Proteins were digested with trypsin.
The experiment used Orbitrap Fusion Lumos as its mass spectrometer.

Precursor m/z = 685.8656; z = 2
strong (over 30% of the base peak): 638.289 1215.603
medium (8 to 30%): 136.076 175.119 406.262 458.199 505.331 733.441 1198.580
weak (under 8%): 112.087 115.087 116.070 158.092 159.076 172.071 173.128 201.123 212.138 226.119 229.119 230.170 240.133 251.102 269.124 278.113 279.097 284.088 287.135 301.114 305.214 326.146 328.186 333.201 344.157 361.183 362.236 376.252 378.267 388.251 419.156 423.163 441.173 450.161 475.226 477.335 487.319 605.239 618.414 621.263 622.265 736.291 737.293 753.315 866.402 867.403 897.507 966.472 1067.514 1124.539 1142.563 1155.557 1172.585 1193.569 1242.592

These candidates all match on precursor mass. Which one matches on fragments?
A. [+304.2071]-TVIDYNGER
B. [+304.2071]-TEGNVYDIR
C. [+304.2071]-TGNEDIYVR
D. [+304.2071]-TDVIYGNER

Answer: A

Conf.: 99%
Peak annotations: y5 638.289; y1 175.119; b4 733.441; b2 505.331; y4-NH3 458.199; Imm-Y 136.076; b1 406.262; y1-NH3 158.092; y3-NH3 344.157; y3 361.183; y6 753.315; b3 618.414; y4 475.226; internal DY-CO 251.102; Imm-R-NH3 112.087; tag ion 305.214; internal YN 278.113; y5-NH3 621.263; y2-NH3 287.135; internal VID 328.186; internal ID-CO 201.123; internal NG 172.071; a2 477.335; internal NGE 301.114; a1 378.267; b2-H2O 487.319; internal DY 279.097; y6-NH3 736.291; internal ID 229.119; internal DYNG 450.161; y7 866.402